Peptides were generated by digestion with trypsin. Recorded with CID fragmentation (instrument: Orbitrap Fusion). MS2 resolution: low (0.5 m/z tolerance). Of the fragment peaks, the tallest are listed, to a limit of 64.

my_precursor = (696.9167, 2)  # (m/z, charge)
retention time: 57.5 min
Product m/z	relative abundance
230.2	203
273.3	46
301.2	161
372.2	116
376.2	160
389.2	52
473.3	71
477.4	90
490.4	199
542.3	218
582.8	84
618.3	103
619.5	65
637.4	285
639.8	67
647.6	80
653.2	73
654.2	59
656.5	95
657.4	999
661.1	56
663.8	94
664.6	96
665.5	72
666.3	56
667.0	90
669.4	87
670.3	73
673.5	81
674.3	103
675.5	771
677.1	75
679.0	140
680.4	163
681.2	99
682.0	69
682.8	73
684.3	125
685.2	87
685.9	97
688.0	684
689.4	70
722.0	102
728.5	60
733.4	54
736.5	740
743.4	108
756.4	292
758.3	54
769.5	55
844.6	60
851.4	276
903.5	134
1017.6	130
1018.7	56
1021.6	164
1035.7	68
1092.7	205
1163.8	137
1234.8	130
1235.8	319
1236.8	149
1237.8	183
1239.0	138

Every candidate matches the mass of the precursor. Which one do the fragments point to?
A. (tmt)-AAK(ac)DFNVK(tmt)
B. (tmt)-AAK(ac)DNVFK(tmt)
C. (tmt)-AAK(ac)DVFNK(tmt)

(tmt)-AAK(ac)DVFNK(tmt), candidate C.

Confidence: 0.99
Ion assignments:
376.2 → y1
490.4 → y2
637.4 → y3
736.5 → y4
851.4 → y5
1021.6 → y6
1092.7 → y7
301.2 → b1
372.2 → b2
542.3 → b3
657.4 → b4
756.4 → b5
903.5 → b6
1017.6 → b7
473.3 → y2-NH3
273.3 → a1
728.5 → a5
688.0 → p-H2O^2+
1018.7 → b7 isotope